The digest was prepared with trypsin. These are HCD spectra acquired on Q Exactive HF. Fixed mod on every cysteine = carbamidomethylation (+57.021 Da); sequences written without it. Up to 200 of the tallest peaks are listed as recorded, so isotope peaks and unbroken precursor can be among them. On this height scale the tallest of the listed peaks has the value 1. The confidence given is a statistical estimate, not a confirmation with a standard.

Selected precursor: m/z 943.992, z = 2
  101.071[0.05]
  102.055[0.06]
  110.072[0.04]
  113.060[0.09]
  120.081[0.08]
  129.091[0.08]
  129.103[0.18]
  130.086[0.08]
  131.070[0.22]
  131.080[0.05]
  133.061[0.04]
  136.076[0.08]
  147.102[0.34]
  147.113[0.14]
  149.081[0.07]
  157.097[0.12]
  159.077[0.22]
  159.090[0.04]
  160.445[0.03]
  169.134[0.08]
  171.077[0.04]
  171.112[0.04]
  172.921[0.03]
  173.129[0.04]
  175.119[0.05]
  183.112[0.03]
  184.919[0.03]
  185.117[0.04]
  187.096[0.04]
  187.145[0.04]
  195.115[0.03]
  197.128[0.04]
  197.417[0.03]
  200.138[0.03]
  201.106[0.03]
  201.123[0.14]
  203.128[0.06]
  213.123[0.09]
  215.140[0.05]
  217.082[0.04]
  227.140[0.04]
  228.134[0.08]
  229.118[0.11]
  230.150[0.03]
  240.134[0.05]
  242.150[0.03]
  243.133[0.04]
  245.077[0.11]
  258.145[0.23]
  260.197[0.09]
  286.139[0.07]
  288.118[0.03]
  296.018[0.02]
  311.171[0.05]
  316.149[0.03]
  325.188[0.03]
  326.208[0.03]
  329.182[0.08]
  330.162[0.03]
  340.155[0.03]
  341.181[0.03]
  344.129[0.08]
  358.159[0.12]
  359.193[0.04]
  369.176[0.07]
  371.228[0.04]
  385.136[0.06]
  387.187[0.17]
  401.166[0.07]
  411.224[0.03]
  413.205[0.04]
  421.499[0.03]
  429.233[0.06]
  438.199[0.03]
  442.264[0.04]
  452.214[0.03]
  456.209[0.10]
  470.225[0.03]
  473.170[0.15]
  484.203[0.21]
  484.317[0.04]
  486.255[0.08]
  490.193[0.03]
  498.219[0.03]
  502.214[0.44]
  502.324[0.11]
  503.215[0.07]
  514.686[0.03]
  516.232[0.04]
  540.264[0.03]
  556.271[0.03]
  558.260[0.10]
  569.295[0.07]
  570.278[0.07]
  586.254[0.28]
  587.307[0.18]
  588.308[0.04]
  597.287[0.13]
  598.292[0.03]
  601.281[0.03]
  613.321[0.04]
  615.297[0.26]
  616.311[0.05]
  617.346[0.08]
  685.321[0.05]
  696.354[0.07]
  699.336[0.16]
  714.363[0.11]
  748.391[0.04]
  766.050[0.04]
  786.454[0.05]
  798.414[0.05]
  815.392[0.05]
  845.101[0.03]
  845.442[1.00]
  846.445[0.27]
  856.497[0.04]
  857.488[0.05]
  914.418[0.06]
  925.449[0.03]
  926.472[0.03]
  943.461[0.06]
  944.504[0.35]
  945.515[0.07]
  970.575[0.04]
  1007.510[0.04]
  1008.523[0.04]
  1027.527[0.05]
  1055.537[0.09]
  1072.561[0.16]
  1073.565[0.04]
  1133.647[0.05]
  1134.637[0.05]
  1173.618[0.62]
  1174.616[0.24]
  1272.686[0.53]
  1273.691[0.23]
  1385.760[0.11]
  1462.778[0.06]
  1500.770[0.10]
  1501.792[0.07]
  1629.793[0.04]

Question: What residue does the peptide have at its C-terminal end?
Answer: That is lysine (K).

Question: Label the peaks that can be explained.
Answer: 147.11 y1, 260.20 y2, 502.32 y4, 617.35 y5, 748.39 y6, 845.44 y7, 1072.56 y9, 1173.62 y10, 587.31 y10²⁺, 1272.69 y11, 1385.76 y12, 159.08 b2, 258.15 b3, 387.19 b4, 502.21 b5, 615.30 b6, 714.36 b7, 129.10 y1-H2O, 130.09 y1-NH3, 484.32 y4-H2O, 1055.54 y9-NH3, 240.13 b3-H2O, 369.18 b4-H2O, 484.20 b5-H2O, 597.29 b6-H2O, 696.35 b7-H2O, 131.08 a2, 230.15 a3, 359.19 a4, 157.10 internal GV, 169.13 internal VP-CO, 173.13 internal VT-CO, 183.11 internal VT-H2O, 197.13 internal VP, 200.14 internal QV-CO, 201.12 internal VT, 215.14 internal EL-CO, 217.08 internal ED-CO, 228.13 internal QV, 229.12 internal VE, 243.13 internal EL, 245.08 internal ED, 286.14 internal GVE, 311.17 internal VTQ-H2O, 325.19 internal QVP, 329.18 internal VTQ, 344.13 internal PMD, 358.16 internal EDI, 401.17 internal GVED, 429.23 internal DIVT, 442.26 internal IVTQ, 473.17 internal PMDE, 586.25 internal PMDEL, 699.34 internal PMDELI, 101.07 imm. Q, 102.06 imm. E, 503.22 b5 13C, 598.29 b6-H2O 13C, 846.45 y7 13C, 1073.57 y9 13C, 1174.62 y10 13C, 1273.69 y11 13C

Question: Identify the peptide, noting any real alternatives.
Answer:
1. TGVEDIVTQVPMDELIK, confident, 99%

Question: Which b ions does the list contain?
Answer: b2, b3, b4, b5, b6 and b7.

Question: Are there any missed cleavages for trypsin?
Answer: No.

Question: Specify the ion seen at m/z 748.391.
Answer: You are looking at y6 at m/z 748.391, which corresponds to the last 6 residues (MDELIK), charge 1+.

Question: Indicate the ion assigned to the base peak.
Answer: The peak at m/z 845.442 comes from y7, that is, the last 7 residues (PMDELIK), charge 1+.